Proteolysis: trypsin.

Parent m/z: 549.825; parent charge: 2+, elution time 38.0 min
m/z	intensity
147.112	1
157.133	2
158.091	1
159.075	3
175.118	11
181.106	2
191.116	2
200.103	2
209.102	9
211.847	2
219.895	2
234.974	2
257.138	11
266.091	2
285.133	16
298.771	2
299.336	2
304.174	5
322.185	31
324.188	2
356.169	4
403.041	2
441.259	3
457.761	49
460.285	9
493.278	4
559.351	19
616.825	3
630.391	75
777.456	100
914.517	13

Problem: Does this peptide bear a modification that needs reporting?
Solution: No, none to report.

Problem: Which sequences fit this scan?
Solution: LAHFAVVVSR
Conf.: 0.99

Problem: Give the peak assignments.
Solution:
y(7) 777.456
y(6) 630.391
y(8) 2+ 457.761
b(3) 322.185
y(5) 559.351
internal HF 285.133
y(8) 914.517
internal HF-CO 257.138
y(1) 175.118
internal AH 209.102
y(4) 460.285
b(3)-H2O 304.174
y(9) 2+ 493.278
internal AHF 356.169
a(2) 157.133
internal AH-CO 181.106
y(1)-NH3 158.091

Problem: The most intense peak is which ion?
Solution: The ion at m/z 777.456 is y(7), corresponding to the last 7 residues (FAVVVSR), charge 1+.